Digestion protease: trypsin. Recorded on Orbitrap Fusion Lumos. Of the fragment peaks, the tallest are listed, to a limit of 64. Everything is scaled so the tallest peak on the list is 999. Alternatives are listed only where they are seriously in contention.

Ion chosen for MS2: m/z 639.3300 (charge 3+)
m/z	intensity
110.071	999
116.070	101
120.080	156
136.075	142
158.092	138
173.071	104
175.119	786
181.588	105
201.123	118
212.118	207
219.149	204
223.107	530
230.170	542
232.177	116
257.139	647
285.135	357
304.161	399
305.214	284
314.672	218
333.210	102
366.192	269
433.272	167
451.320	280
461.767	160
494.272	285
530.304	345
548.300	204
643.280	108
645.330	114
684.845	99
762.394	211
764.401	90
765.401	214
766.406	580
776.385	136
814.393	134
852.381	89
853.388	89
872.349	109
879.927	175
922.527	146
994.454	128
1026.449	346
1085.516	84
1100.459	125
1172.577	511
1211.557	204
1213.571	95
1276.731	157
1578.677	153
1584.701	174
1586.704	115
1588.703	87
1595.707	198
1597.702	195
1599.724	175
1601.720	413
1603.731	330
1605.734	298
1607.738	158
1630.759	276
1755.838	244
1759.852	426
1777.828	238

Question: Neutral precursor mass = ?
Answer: It is 1914.968 Da, since (m/z − 1.00728) × 3 gives that value.

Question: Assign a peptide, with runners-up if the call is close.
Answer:
1. [+304.2071]-QDNNW[+31.9898]GK[+304.2071]EER (confidence 90%)

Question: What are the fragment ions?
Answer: 175.119 y1 +R, 304.161 y2 +E, 922.527 y5 +GK[+304.2071]E, 461.767 y5++, 684.845 y8++ +NNW[+31.9898], 433.272 b1 +[+304.2071]-Q, 548.300 b2 +D, 776.385 b4 +NN, 994.454 b5 +W[+31.9898], 158.092 y1-NH3, 305.214 tag ion

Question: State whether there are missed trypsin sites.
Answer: 1 (after K7).

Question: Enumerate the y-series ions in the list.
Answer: y1, y2, y5 and y8.

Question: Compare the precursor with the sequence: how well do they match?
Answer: With a calculated m/z of 639.3300, the error comes to 0.0 ppm.

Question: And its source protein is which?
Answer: Galectin-3 (Lgals3, P16110), residues 191 to 200.